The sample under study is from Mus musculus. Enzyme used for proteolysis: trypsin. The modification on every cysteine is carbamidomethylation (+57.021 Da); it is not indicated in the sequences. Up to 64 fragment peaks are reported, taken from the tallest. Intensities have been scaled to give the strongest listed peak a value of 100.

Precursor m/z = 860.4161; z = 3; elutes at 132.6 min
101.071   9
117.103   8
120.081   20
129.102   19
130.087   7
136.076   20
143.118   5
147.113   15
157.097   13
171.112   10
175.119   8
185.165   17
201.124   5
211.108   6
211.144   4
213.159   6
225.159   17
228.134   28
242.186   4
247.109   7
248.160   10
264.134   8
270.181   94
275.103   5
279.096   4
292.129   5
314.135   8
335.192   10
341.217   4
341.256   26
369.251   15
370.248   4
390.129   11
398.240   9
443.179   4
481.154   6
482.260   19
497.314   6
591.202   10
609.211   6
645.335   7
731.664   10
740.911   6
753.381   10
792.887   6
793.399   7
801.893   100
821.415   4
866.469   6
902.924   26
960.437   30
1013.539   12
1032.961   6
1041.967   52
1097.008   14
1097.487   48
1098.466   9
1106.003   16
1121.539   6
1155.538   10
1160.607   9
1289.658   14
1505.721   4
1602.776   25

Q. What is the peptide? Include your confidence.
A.
1. VGLVQYN[+0.9840]SDPTDEFFLRDFSTK | 99%

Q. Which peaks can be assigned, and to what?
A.
- 147.113: y1 +K
- 248.160: y2 +T
- 335.192: y3 +S
- 482.260: y4 +F
- 753.381: y6 +RD
- 866.469: y7 +L
- 1013.539: y8 +F
- 1160.607: y9 +F
- 1289.658: y10 +E
- 645.335: y10++
- 1505.721: y12 +TD
- 1602.776: y13 +P
- 801.893: y13++
- 902.924: y15++ +SD
- 960.437: y16++ +N[+0.9840]
- 1041.967: y17++ +Y
- 1106.003: y18++ +Q
- 1155.538: y19++ +V
- 157.097: b2 +VG
- 270.181: b3 +L
- 369.251: b4 +V
- 497.314: b5 +Q
- 130.087: y1-NH3
- 792.887: y13-H2O++
- 1032.961: y17-H2O++
- 1097.487: y18-NH3++
- 129.102: a2
- 242.186: a3
- 341.256: a4
- 143.118: int GL-CO
- 171.112: int GL
- 185.165: int LV-CO
- 213.159: int LV
- 228.134: int VQ
- 264.134: int QY-CO
- 279.096: int YN[+0.9840]
- 292.129: int QY
- 314.135: int DPT
- 341.217: int LVQ
- 398.240: int GLVQ
- 443.179: int PTDE
- 481.154: int YN[+0.9840]SD
- 101.071: Imm-Q
- 120.081: Imm-F
- 136.076: Imm-Y